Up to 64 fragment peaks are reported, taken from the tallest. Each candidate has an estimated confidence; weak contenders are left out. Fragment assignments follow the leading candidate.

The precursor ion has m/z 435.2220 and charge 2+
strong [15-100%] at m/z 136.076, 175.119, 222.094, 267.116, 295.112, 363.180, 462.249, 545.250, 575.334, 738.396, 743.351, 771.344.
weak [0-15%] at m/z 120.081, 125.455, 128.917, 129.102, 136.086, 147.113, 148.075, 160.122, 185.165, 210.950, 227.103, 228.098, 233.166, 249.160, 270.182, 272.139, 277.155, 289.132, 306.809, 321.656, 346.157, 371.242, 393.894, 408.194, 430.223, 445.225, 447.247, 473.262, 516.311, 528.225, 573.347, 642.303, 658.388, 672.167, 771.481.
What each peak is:
175.119 → y1
363.180 → y3
462.249 → y4
575.334 → y5
738.396 → y6
295.112 → b2
408.194 → b3
289.132 → y2-NH3
346.157 → y3-NH3
445.225 → y4-NH3
267.116 → a2
249.160 → int. YL-CO
270.182 → int. LVG
277.155 → int. YL
136.076 → imm(Y)
Putative IDs:
1. MYLVGMR (95%)
Formula: C38H64N10O9S2 | Error: -0.5 ppm | Cleavages seen: 5 of 6 | Neutral mass: 868.429 Da | Order not shown by the fragments: G5-M6

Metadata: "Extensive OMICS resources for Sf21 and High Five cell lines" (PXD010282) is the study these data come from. Species listed for the study: Spodoptera frugiperda and Trichoplusia ni. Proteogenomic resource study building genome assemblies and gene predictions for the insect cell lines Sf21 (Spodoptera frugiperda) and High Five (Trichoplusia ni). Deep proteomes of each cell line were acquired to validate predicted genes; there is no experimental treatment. Experimental condition: strain: High Five; material: cells; extract: tryptic peptides, high pH reversed-phase prefractionated; method: MaxQuant Andromeda peak list, HCD FTMS. Protease used: trypsin. Processing: isotope clusters collapsed and converted to charge 1; other peaks left as measured.